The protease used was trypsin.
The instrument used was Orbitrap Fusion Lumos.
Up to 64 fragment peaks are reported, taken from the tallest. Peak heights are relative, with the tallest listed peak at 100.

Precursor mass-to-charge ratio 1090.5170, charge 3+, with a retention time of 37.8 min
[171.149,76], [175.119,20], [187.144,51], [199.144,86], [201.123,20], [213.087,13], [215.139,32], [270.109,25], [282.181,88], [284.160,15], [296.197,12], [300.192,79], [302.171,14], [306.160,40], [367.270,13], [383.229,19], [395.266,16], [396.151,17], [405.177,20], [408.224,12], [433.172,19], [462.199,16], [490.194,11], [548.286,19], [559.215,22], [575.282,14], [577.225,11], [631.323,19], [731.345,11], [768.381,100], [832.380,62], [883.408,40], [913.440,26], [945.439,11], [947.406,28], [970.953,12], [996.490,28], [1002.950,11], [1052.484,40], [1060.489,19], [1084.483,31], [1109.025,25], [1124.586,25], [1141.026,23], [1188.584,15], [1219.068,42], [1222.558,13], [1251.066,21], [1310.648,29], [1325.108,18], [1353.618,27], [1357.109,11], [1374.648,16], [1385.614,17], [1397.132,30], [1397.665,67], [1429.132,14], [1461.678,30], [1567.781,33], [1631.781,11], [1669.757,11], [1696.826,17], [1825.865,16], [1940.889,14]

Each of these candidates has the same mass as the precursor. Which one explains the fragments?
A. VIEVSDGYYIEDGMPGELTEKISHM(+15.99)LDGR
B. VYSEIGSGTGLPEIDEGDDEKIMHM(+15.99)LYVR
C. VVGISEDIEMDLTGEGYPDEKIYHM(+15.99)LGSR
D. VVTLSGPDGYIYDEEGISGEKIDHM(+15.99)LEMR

VVTLSGPDGYIYDEEGISGEKIDHM(+15.99)LEMR, labeled D.

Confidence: 0.98
Fragment ions: 768.38 = y6-64; 282.18 = b3-18; 199.14 = b2; 300.19 = b3; 171.15 = a2; 832.38 = y6; 187.14 = int. TL-28; 1219.07 = y21-64(2+); 306.16 = y2; 1052.48 = y18-64(2+); 883.41 = y7-64; 1567.78 = y14-64; 215.14 = int. TL; 1084.48 = y18(2+); 1397.13 = y25-64(2+); 1461.68 = y12; 1310.65 = y11-64; 996.49 = y8-64; 947.41 = y7; 1353.62 = y24-64(2+); 913.44 = y16-64(2+); 270.11 = int. GPD; 1109.03 = y19-64(2+); 1124.59 = y9-64; 1141.03 = y19(2+); 1251.07 = y21(2+); 201.12 = int. VT; 175.12 = y1; 548.29 = y4; 631.32 = y5-64; 433.17 = int. PDGY; 1060.49 = y8; 1325.11 = y23-64(2+); 1696.83 = y15-64; 1385.61 = y24(2+); 395.27 = b4-18; 1825.87 = y16-64; 1374.65 = y11; 1188.58 = y9; 284.16 = int. TLS-18; 302.17 = int. TLS; 1940.89 = y17-64; 1429.13 = y25(2+); 213.09 = int. PD; 1222.56 = y20(2+); 970.95 = y17-64(2+); 1631.78 = y14; 945.44 = y16(2+); 1002.95 = y17(2+); 731.35 = y12(2+); 1357.11 = y23(2+)